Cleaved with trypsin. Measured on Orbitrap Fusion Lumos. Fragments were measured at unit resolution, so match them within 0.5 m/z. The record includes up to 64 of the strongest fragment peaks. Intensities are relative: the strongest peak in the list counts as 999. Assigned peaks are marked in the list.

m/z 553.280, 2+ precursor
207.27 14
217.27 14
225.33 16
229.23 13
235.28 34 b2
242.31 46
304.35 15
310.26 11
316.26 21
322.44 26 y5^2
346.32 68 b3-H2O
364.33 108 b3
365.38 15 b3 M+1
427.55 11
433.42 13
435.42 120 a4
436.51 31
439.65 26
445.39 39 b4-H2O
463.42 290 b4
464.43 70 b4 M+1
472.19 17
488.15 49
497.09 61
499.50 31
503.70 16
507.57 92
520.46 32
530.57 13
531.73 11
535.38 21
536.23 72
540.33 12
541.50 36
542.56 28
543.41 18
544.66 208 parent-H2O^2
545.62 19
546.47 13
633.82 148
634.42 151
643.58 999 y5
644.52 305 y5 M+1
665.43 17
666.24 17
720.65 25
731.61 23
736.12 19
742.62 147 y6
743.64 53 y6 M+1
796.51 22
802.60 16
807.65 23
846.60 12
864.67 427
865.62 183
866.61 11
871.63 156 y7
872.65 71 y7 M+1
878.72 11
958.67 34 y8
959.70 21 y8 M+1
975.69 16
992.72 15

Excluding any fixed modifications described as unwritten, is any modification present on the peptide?
Modifications to report: none.

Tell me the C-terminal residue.
R = arginine.

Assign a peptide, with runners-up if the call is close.
FSEVPLEER (prob. 0.99)